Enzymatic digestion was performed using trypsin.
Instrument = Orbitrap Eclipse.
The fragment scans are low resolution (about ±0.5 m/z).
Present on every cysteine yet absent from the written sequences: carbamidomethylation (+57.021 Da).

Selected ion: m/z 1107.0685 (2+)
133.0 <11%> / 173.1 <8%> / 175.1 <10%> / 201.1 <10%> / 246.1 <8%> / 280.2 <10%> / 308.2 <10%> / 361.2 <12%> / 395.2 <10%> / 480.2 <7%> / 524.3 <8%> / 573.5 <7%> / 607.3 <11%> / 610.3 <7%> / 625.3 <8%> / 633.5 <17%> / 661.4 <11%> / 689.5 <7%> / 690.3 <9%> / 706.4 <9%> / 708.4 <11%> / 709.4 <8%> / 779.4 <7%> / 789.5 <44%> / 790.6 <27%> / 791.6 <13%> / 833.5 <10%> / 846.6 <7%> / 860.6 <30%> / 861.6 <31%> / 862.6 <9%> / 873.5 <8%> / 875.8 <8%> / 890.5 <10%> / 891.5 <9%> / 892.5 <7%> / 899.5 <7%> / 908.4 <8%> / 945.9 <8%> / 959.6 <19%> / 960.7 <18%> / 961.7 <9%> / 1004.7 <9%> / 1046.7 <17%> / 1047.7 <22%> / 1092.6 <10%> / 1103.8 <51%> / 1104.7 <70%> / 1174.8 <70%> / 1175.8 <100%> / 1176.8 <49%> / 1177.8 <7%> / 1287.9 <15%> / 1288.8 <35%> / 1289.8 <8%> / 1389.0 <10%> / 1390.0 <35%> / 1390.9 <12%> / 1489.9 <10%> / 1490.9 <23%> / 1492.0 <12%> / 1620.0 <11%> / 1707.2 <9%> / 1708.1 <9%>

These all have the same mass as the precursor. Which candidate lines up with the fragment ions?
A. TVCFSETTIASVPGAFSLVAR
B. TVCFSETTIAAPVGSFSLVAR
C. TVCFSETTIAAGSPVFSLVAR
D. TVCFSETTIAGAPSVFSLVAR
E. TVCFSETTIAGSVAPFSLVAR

TVCFSETTIAGSVAPFSLVAR, candidate E.

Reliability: high, 99%
Peak assignments: 1174.8 -> y12, 1103.8 -> y11, 789.5 -> y7, 860.6 -> y8, 790.6 -> y7 M+1, 1047.7 -> y20-H2O^2, 959.6 -> y9, 1046.7 -> y10, 1287.9 -> y13, 361.2 -> b3, 175.1 -> y1, 201.1 -> b2, 1489.9 -> y15, 1092.6 -> b10-H2O, 1389.0 -> y14, 706.4 -> b6-H2O, 908.4 -> b8-H2O, 246.1 -> y2, 173.1 -> a2, 524.3 -> y10^2, 480.2 -> a4